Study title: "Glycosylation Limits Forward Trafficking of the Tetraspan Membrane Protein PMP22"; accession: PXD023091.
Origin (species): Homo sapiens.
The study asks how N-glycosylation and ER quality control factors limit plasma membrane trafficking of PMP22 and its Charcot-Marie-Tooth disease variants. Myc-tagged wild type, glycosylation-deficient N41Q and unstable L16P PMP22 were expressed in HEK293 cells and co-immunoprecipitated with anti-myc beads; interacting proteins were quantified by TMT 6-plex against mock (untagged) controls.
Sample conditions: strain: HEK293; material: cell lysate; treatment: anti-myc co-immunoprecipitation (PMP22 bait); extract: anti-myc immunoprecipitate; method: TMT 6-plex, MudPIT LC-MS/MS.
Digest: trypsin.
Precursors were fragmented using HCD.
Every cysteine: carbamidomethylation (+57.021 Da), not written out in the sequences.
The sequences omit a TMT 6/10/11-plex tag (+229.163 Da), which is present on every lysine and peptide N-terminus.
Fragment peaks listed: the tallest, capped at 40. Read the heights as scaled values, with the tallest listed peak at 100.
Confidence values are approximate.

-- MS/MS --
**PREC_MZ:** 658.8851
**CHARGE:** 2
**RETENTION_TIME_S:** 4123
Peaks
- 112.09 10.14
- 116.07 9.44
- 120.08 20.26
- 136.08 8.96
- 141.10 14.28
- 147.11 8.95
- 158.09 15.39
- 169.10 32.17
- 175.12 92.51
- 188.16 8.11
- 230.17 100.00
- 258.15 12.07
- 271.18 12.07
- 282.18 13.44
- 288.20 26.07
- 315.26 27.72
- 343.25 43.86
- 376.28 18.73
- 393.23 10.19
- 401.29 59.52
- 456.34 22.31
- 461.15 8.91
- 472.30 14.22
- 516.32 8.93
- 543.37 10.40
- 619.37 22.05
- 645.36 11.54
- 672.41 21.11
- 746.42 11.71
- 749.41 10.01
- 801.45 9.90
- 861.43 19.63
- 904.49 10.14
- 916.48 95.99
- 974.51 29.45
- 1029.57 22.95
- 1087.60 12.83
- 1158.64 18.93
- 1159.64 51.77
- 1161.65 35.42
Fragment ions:
mz,ion
175.12,y1 +R
288.20,y2 +L
401.29,y3 +L
516.32,y4 +D
645.36,y5 +E
861.43,y7 +SE
974.51,y8 +I
343.25,b1 +L
456.34,b2 +I
543.37,b3 +S
672.41,b4 +E
916.48,b6 +ED
1029.57,b7 +L
158.09,y1-NH3
271.18,y2-NH3
315.26,a1
461.15,int SEED
112.09,R-NH3 immonium
230.17,cleaved tag
Leading candidate: LISEEDLLR 0.99
Modified residues: only the fixed ones
Elemental formula: C55[13C]4H102N13[15N]O19
Calculated mass: 1315.7550 Da
Mass error: +0.5 ppm
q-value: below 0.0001
Source protein: Myc proto-oncogene protein (MYC, P01106)
Protein's organism: Homo sapiens
Precursor neutral mass: 1315.756 Da
Order taken from the database: none